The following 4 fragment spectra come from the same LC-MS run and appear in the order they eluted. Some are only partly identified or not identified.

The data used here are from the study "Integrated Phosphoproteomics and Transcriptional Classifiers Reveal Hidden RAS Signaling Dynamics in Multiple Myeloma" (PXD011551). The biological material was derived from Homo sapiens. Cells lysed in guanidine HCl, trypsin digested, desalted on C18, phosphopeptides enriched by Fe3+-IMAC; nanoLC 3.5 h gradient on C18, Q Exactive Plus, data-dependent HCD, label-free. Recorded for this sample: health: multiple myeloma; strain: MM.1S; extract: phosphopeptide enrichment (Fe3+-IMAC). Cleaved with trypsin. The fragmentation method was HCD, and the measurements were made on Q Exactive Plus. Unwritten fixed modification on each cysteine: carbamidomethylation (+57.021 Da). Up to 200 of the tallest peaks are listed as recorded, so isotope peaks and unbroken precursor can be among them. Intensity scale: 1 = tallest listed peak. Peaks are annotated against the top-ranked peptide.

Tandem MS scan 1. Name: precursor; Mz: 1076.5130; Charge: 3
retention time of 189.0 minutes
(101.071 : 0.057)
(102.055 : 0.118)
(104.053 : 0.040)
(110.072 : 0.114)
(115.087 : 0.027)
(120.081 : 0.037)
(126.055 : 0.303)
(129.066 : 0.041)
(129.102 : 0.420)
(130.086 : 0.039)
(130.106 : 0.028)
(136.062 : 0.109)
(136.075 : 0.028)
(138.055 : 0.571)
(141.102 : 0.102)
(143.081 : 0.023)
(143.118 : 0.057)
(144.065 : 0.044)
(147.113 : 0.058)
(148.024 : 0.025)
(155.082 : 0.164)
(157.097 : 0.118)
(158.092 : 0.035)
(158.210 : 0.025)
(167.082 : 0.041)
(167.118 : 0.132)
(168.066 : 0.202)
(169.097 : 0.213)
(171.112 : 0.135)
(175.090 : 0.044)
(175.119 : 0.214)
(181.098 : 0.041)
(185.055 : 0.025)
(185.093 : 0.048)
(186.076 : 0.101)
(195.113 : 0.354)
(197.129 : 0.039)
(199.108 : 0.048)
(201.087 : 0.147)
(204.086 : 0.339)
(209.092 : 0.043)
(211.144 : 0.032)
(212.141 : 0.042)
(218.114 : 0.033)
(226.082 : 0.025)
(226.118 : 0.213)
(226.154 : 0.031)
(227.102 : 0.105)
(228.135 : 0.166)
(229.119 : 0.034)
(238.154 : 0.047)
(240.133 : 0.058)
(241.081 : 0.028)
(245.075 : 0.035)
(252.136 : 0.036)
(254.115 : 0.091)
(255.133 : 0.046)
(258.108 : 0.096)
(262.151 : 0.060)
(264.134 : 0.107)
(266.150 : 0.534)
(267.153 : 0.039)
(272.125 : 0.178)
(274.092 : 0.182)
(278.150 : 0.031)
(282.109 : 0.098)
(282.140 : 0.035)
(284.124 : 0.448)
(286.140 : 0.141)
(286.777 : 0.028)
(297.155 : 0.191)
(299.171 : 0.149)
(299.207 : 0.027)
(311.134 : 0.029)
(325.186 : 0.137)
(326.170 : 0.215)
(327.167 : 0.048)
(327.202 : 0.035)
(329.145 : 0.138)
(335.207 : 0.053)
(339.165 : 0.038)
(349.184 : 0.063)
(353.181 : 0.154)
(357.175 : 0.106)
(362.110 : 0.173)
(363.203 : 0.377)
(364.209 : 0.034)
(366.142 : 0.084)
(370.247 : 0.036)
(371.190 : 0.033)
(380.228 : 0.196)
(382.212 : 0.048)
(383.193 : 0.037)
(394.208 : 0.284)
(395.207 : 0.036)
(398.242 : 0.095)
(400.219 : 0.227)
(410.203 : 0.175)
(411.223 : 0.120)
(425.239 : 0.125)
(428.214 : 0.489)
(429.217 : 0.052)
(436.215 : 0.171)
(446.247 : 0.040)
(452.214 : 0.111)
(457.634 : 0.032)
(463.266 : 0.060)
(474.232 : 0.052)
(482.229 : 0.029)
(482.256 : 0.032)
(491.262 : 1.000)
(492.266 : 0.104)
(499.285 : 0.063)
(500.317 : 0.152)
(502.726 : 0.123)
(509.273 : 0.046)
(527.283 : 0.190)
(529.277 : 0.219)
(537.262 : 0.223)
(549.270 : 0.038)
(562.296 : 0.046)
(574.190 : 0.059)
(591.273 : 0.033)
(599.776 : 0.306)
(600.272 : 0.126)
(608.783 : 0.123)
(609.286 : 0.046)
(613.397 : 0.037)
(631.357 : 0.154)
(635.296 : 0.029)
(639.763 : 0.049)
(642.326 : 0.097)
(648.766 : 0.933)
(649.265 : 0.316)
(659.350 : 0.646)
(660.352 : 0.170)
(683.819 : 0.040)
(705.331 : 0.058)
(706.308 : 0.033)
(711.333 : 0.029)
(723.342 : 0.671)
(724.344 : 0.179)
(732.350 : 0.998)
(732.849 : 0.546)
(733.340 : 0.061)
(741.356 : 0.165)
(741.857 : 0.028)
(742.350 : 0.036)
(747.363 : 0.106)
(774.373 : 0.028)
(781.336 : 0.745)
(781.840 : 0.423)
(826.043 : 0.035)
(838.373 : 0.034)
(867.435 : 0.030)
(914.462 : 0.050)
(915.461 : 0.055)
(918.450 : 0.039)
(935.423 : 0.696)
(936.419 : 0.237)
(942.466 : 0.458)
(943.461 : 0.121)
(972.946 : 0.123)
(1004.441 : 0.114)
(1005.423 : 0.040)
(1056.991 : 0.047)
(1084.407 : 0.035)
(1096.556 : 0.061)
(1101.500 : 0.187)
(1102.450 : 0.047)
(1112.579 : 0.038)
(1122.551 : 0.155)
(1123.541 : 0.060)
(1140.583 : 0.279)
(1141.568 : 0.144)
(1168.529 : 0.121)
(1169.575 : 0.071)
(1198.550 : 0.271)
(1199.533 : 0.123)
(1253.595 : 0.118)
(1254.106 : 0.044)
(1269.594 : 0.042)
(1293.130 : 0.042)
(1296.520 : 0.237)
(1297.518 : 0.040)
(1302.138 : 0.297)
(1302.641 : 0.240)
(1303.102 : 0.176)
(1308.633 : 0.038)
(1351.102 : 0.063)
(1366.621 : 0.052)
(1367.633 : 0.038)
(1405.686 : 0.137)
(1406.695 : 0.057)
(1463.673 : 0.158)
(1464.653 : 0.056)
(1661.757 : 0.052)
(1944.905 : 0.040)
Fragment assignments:
- 175.12: y1
- 262.15: y2
- 349.18: y3
- 436.22: y4
- 537.26: y5
- 723.34: y6
- 838.37: y7
- 935.42: y8
- 1296.52: y11
- 648.77: y11^2
- 781.34: y14^2
- 201.09: b2
- 272.13: b3
- 371.19: b4
- 428.21: b5
- 527.28: b6
- 158.09: y1-NH3
- 705.33: y6-H2O
- 706.31: y6-NH3
- 1004.44: y9-H3PO4
- 1084.41: y9-H2O
- 502.73: y9-H3PO4^2
- 1101.50: y10-H3PO4
- 1198.55: y11-H3PO4
- 599.78: y11-H3PO4^2
- 639.76: y11-H2O^2
- 1269.59: y12-H3PO4
- 635.30: y12-H3PO4^2
- 683.82: y13-H3PO4^2
- 732.35: y14-H3PO4^2
- 1944.91: y19-H3PO4
- 1253.60: y25-H3PO4^2
- 1302.14: y26-H3PO4^2
- 254.12: b3-H2O
- 353.18: b4-H2O
- 410.20: b5-H2O
- 509.27: b6-H2O
- 102.06: a1
- 400.22: a5
- 499.29: a6
- 226.12: int APG
- 228.14: int AVG
- 266.15: int PPA
- 284.12: int PGE
- 297.16: int PAQ
- 299.17: int AAVG
- 327.20: int AVGV
- 362.11: int PPS[Phospho]
- 363.20: int PPPA
- 394.21: int PPAQ
- 452.21: int PAPGE
- 491.26: int PPPAQ
- 549.27: int PAPGEP
- 562.30: int PPAQPA
- 574.19: int PPS[Phospho]PD
- 101.07: imm(Q)
- 267.15: int PPA 13C
- 364.21: int PPPA 13C
- 429.22: b5 13C
- 492.27: int PPPAQ 13C
- 600.27: y11-H3PO4^2 13C
- 649.27: y11^2 13C
- 724.34: y6 13C
- 732.85: y14-H3PO4^2 13C
- 781.84: y14^2 13C
- 936.42: y8 13C
- 1254.11: y25-H3PO4^2 13C
- 1297.52: y11 13C
- 1302.64: y26-H3PO4^2 13C
Candidate peptides: {"EAAVGVPPPAQPAPGEPTPPAPPS[Phospho]PDWTSSSR": "90%"}
Protein: Proline-rich protein 15 (PRR15, Q8IV56); Residues the ladder does not order: E1-A2, P7-T18, P19-A21, P22-S24

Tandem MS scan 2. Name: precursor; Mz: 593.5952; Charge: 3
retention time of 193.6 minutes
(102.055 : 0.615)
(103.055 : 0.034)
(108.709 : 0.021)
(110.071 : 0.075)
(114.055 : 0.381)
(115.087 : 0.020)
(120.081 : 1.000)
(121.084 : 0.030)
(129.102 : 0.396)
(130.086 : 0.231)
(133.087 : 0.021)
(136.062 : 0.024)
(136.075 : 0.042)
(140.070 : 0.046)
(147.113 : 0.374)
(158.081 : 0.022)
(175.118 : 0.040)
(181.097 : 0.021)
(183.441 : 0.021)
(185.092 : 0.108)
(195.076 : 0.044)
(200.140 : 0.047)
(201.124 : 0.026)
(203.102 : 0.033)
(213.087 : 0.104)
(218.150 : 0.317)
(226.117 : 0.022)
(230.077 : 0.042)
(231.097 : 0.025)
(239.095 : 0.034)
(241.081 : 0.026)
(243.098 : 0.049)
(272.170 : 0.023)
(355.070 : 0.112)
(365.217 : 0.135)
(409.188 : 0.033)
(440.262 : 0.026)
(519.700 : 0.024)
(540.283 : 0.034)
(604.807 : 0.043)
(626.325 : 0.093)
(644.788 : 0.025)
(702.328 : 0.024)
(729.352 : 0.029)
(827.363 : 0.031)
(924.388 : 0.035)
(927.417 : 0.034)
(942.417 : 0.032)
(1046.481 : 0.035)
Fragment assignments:
- 147.11: y1
- 218.15: y2
- 365.22: y3
- 626.33: y5
- 114.06: b1
- 243.10: b2
- 129.10: y1-H2O
- 130.09: y1-NH3
- 200.14: y2-H2O
- 201.12: y2-NH3
- 540.28: y9-H3PO4^2
- 604.81: y10-H3PO4^2
- 644.79: y10-H2O^2
- 827.36: b7-H3PO4
- 203.10: int ET-CO
- 213.09: int ET-H2O
- 230.08: int DN
- 231.10: int ET
- 409.19: int NFF
- 102.06: imm(E)
- 120.08: imm(F)
- 121.08: imm(F) 13C
Candidate peptides: {"[Acetyl]-AETEERS[Phospho]LDNFFAK": "98%"}
Protein: Protein CDV3 homolog (CDV3, Q9UKY7); Residues the ladder does not order: T3-D9, N10-F11

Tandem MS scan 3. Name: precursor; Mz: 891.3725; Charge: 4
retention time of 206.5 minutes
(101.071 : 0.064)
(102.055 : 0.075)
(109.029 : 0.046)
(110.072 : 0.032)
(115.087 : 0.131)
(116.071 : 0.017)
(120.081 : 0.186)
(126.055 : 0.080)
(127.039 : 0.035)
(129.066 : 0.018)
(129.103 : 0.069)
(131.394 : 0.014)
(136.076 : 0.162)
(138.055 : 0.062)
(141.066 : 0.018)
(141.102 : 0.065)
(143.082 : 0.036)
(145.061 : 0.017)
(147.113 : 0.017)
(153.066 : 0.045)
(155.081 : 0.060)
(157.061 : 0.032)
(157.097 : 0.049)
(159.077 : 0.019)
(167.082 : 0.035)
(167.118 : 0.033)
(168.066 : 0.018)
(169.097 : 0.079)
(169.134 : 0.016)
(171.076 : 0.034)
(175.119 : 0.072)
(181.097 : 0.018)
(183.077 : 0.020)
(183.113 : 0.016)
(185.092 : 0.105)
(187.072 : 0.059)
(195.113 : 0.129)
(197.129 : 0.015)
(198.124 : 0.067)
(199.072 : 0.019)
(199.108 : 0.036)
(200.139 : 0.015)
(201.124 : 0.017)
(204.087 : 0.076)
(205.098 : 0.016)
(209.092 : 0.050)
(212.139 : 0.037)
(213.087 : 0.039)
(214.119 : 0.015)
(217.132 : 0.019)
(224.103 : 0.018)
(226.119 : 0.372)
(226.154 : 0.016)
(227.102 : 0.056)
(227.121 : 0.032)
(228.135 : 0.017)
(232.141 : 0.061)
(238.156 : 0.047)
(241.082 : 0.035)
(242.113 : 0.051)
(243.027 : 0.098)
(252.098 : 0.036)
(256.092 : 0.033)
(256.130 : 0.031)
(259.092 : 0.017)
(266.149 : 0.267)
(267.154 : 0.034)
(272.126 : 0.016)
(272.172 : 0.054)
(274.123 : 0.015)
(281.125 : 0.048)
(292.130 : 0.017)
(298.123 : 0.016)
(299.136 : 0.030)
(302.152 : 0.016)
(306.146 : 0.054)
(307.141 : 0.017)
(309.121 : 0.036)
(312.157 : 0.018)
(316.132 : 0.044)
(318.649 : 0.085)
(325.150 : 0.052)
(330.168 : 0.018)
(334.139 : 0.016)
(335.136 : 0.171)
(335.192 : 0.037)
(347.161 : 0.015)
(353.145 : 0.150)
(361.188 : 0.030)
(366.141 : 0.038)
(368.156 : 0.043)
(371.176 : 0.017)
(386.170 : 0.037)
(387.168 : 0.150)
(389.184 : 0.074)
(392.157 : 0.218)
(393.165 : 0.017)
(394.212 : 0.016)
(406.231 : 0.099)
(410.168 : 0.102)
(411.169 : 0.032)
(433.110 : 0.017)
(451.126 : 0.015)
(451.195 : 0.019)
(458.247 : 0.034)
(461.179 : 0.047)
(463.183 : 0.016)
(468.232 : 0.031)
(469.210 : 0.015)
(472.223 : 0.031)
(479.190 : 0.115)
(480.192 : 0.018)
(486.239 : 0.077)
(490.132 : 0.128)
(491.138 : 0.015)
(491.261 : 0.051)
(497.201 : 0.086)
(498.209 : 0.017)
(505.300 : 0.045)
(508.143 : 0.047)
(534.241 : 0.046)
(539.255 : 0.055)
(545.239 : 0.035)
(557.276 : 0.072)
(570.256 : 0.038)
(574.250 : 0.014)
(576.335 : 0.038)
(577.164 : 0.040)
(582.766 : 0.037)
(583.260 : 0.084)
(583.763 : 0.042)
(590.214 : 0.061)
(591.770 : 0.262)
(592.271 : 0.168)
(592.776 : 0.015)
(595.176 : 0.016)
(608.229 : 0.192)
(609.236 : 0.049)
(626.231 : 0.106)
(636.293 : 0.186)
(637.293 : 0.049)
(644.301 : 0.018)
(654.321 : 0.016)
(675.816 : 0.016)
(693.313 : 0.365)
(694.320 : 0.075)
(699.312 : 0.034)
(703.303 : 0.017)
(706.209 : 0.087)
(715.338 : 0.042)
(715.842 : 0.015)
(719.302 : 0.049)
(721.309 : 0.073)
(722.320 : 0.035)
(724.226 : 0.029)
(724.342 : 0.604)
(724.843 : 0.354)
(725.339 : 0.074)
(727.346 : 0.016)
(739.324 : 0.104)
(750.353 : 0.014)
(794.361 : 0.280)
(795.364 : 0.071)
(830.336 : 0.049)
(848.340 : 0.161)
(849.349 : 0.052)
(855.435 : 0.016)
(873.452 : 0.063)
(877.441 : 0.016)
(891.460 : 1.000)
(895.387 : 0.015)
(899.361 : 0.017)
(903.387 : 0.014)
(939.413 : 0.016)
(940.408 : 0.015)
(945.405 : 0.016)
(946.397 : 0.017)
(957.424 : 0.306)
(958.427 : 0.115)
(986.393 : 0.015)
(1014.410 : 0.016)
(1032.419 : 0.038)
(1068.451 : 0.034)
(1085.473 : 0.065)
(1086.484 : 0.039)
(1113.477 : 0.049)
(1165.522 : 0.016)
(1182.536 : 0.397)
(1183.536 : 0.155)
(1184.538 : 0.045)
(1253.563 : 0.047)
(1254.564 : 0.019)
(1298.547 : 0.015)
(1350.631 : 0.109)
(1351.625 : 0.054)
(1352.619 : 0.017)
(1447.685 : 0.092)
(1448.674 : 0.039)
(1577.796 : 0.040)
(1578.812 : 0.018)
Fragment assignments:
- 175.12: y1
- 232.14: y2
- 636.29: y5
- 318.65: y5^2
- 693.31: y6
- 347.16: y6^2
- 794.36: y7
- 957.42: y8
- 1085.47: y9
- 1182.54: y10
- 591.77: y10^2
- 1253.56: y11
- 1350.63: y12
- 675.82: y12^2
- 1447.69: y13
- 724.34: y13^2
- 183.08: b2
- 451.13: b4
- 508.14: b5
- 595.18: b6
- 939.41: y8-H2O
- 1068.45: y9-NH3
- 534.24: y9-H2O^2
- 582.77: y10-H2O^2
- 583.26: y10-NH3^2
- 715.34: y13-H2O^2
- 252.10: b3-H3PO4
- 353.15: b4-H3PO4
- 433.11: b4-H2O
- 410.17: b5-H3PO4
- 490.13: b5-H2O
- 497.20: b6-H3PO4
- 577.16: b6-H2O
- 706.21: b7-H2O
- 739.32: b8-H3PO4
- 899.36: b9-H3PO4
- 986.39: b10-H3PO4
- 155.08: a2
- 141.07: int TG-H2O
- 141.10: int PA-CO
- 145.06: int GS
- 157.10: int SP-CO
- 159.08: int TG
- 167.08: int SP-H2O
- 167.12: int PP-CO
- 169.10: int PA
- 185.09: int SP
- 187.07: int GE
- 195.11: int PP
- 198.12: int PQ-CO
- 199.11: int EP-CO
- 205.10: int FG
- 209.09: int EP-H2O
- 224.10: int SPG-H2O
- 226.12: int PQ
- 227.10: int EP
- 241.08: int EE-H2O
- 242.11: int SPG
- 256.13: int TGP
- 259.09: int EE
- 266.15: int PPA
- 272.13: int SPS
- 274.12: int LC
- 292.13: int QY
- 299.14: int PGSG
- 302.15: int GPF
- 312.16: int SEL-H2O
- 330.17: int SEL
- 334.14: int FGE
- 386.17: int PGSGS
- 389.18: int PQY
- 463.18: int FGEE
- 491.26: int PPAPQ
- 557.28: int PAPQY
- 644.30: int PQYTGP
- 654.32: int PPAPQY
- 101.07: imm(Q)
- 102.06: imm(E)
- 120.08: imm(F)
- 136.08: imm(Y)
- 227.12: int PQ 13C
- 267.15: int PPA 13C
- 411.17: b5-H3PO4 13C
- 491.14: b5-H2O 13C
- 583.76: y10-NH3^2 13C
- 592.27: y10^2 13C
- 592.78: y10^2 13C2
- 637.29: y5 13C
- 694.32: y6 13C
- 715.84: y13-H2O^2 13C
- 724.84: y13^2 13C
- 725.34: y13^2 13C2
- 795.36: y7 13C
- 940.41: y8-H2O 13C
- 958.43: y8 13C
- 1086.48: y9 13C
- 1183.54: y10 13C
- 1184.54: y10 13C2
- 1254.56: y11 13C
- 1351.63: y12 13C
- 1352.62: y12 13C2
Candidate peptides: {"[Gln->pyro-Glu]-QAS[Phospho]TGSELCSPSPGSGSFGEEPPAPQYTGPFCGR": "80%", "[Gln->pyro-Glu]-QAST[Phospho]GSELCSPSPGSGSFGEEPPAPQYTGPFCGR": "15%"}
The fragments leave the site open.
Protein: SAM and SH3 domain-containing protein 3 (SASH3, O75995)

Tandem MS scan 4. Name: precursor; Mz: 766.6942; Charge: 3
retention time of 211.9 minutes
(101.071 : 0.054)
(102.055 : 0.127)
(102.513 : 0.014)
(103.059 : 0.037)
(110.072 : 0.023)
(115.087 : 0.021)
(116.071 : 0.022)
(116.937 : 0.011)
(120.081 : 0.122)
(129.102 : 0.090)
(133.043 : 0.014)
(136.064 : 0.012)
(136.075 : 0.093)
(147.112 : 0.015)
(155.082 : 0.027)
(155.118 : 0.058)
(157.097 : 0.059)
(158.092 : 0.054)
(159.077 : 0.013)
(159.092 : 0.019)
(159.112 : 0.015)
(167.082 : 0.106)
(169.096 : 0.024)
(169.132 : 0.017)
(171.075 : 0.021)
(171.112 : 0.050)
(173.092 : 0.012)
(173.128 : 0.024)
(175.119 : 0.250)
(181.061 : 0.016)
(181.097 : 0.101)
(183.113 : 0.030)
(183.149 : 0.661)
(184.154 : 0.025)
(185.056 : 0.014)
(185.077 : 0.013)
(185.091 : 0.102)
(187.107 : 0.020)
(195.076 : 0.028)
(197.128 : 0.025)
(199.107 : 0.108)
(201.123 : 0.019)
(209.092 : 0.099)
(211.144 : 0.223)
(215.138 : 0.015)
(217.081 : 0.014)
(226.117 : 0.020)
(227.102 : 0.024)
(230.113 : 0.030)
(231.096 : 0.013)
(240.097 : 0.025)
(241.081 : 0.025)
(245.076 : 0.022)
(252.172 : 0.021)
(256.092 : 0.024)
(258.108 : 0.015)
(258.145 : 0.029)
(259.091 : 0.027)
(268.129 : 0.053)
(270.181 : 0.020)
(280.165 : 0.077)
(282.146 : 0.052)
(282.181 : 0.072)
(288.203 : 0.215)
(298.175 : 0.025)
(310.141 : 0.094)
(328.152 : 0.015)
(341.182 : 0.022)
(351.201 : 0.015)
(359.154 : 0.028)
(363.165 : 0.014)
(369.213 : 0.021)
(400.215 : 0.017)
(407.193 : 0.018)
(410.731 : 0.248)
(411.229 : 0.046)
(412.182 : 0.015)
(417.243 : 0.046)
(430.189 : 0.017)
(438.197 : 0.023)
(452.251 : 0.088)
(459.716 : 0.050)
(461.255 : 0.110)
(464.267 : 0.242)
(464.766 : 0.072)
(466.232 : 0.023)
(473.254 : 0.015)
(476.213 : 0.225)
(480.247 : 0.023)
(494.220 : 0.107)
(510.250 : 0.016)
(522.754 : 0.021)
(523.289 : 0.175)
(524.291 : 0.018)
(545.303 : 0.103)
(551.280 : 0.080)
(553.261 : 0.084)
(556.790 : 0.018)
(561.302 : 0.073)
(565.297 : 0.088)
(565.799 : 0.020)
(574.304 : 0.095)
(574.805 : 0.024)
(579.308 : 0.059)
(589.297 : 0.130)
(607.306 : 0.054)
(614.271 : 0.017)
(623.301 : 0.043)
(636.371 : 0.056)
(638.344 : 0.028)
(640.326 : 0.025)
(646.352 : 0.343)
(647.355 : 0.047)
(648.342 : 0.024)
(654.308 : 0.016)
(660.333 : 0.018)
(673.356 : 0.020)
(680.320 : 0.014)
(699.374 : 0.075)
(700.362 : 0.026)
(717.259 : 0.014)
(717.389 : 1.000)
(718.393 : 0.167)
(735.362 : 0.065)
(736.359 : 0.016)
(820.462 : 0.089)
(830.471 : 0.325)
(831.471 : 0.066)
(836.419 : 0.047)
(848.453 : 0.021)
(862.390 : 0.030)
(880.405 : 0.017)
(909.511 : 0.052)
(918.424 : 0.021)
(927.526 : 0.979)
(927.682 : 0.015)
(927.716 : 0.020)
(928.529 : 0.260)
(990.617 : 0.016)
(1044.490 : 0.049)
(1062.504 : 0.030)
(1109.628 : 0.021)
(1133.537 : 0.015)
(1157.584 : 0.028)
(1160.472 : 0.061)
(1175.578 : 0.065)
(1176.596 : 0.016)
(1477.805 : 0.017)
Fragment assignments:
- 175.12: y1
- 288.20: y2
- 417.24: y3
- 545.30: y4
- 646.35: y5
- 717.39: y6
- 830.47: y7
- 927.53: y8
- 464.27: y8^2
- 227.10: b2
- 158.09: y1-NH3
- 400.22: y3-NH3
- 699.37: y6-H2O
- 700.36: y6-NH3
- 909.51: y8-H2O
- 1109.63: y10-H3PO4
- 209.09: b2-H2O
- 310.14: b3-H3PO4
- 407.19: b4-H3PO4
- 494.22: b5-H3PO4
- 607.31: b6-H3PO4
- 880.41: b9-H3PO4
- 102.06: a1
- 199.11: a2
- 155.08: int AT-H2O
- 157.10: int PS-CO
- 159.08: int AS
- 167.08: int PS-H2O
- 173.09: int AT
- 173.13: int SI-CO
- 183.11: int SI-H2O
- 183.15: int LP-CO
- 185.09: int PS
- 201.12: int SI
- 211.14: int LP
- 230.11: int TQ
- 240.10: int QE-H2O
- 258.11: int QE
- 280.17: int PSI-H2O
- 282.18: int PIA
- 298.18: int PSI
- 359.15: int TQE
- 369.21: int PSIA
- 640.33: int PIATQE
- 101.07: imm(Q)
- 184.15: int LP-CO 13C
- 464.77: y8^2 13C
- 647.36: y5 13C
- 718.39: y6 13C
- 831.47: y7 13C
- 928.53: y8 13C
Candidate peptides: {"EPT[Phospho]PSIASDIS[Phospho]LPIATQELR": "50%", "EPT[Phospho]PSIAS[Phospho]DISLPIATQELR": "15%", "EPTPS[Phospho]IASDIS[Phospho]LPIATQELR": "15%", "EPTPSIAS[Phospho]DIS[Phospho]LPIATQELR": "15%"}
The fragments leave the site open.
Protein: Extended synaptotagmin-2 (ESYT2, A0FGR8)